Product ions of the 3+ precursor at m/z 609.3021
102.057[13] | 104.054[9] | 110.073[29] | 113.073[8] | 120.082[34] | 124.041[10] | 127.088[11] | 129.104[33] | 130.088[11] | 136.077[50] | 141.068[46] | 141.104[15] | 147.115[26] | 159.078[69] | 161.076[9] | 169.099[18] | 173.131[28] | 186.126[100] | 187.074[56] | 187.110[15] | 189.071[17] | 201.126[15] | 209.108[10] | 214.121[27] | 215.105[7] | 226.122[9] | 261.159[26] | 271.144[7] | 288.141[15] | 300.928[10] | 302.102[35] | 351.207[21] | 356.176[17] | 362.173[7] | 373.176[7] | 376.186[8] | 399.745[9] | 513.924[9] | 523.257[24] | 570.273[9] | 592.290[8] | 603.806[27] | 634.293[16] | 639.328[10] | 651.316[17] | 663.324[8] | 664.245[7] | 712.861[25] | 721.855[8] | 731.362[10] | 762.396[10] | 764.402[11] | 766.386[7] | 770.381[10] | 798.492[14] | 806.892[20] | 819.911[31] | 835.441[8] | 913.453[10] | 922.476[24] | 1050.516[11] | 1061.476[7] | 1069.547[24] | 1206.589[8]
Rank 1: NVGMVFQHFNLYDNK [secure]
PTMs: none
Chemical formula: C83H120N22O23S
Share of listed intensity explained: 38%
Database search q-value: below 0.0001
Neutral mass: 1824.884 Da
Order not fixed by the main ion series: N1-V2, F6-Q7, N10-Y12
Ion assignments:
186.126: a2
136.077: imm(Y)
120.082: imm(F)
129.104: y1-H2O
110.073: imm(H)
214.121: b2
147.115: y1
261.159: y2
712.861: y11^2+
806.892: y13^2+
288.141: internal VGM
1050.516: y8
130.088: y1-NH3
913.453: y7
104.054: imm(M)
376.186: y3
663.324: y10^2+
766.386: y6
271.144: b3

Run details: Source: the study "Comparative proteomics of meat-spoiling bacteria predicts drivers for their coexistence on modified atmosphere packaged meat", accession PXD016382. Recorded for this sample: material: bacterial cells; medium: meat simulation medium; time: exponential growth phase. Digestion enzyme: trypsin. Fragmentation by HCD; spectra measured on Q Exactive HF-X.